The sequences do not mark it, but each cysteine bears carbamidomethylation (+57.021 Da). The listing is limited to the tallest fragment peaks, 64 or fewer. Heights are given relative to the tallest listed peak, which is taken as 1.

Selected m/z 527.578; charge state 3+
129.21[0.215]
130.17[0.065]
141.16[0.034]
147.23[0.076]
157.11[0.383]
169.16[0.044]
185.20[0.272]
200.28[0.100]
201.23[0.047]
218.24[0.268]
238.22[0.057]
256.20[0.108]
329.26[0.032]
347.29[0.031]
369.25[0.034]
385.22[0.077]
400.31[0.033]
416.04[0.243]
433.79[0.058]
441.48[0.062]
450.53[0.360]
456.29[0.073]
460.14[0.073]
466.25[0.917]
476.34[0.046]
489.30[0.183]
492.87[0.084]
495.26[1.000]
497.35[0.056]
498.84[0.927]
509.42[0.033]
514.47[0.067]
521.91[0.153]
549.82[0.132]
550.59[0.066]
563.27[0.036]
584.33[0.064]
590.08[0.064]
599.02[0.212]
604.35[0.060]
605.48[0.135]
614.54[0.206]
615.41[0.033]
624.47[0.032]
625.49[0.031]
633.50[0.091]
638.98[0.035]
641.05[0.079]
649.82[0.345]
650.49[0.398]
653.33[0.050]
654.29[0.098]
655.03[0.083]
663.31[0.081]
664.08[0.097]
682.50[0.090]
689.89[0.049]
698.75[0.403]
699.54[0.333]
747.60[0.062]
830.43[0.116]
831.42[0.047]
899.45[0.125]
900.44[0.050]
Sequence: SPAEAKS(ph)PEKEEAK (prob. 0.99)
Calculated mass: 1579.7131 Da; Explained intensity: 78%; Cleavages seen: 12 of 13; Protein: Neurofilament heavy polypeptide (NEFH, P12036)
Matched peaks: 147.23 = y1, 218.24 = y2, 347.29 = y3, 476.34 = y4, 604.35 = y5, 830.43 = y7, 563.27 = y9++, 599.02 = y10++, 663.31 = y11++, 747.60 = y13++, 498.84 = y13+++, 185.20 = b2, 256.20 = b3, 385.22 = b4, 456.29 = b5, 584.33 = b6, 489.30 = b9++, 682.50 = b12++, 129.21 = y1-H2O, 200.28 = y2-H2O, 329.26 = y3-H2O, 899.45 = y8-H3PO4, 450.53 = y8-H3PO4++, 514.47 = y9-H3PO4++, 549.82 = y10-H3PO4++, 614.54 = y11-H3PO4++, 649.82 = y12-H3PO4++, 238.22 = b3-H2O, 653.33 = b7-H3PO4, 633.50 = b12-H3PO4++, 157.11 = a2, 416.04 = y7++ or b8-H2O++, 466.25 = y12+++ or y13-H3PO4+++, 698.75 = y12++ or y13-H3PO4++, 495.26 = precursor-H3PO4+++, 521.91 = precursor-H2O+++, 900.44 = y8-H3PO4 isotope

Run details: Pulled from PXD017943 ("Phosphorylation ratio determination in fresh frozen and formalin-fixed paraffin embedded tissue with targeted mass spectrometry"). Species of origin: Homo sapiens. Conditions of this sample: material: fresh frozen brain tissue; clinical group: normal brain. Tandem mass spectra were obtained on Orbitrap Fusion Lumos. MS2 resolution: low (0.5 m/z tolerance).